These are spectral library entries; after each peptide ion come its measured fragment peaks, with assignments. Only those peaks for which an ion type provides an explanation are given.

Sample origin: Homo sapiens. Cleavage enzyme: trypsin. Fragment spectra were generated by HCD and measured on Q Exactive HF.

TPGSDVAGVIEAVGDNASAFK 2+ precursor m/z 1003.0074
147.11 35 y1
171.11 27 a2
199.11 24 b2
294.18 25 y2
357.14 48 internal PGSD
452.25 24 y4
456.21 30 internal PGSDV
458.19 45 b5
527.25 24 internal PGSDVA
539.24 41 b6-H2O
557.26 42 b6
628.30 34 b7
637.33 45 y6
766.37 33 b9-H2O
784.39 51 b9
809.38 83 y8
897.47 29 b10
908.46 50 y9
952.48 22 y20^2
979.49 60 y10
994.00 25 parent-H2O^2
994.51 37 parent-H2O^2+i
1108.52 72 y11
1221.62 100 y12
1320.66 72 y13
1377.70 97 y14
1448.74 72 y15
Assignment confidence: almost certain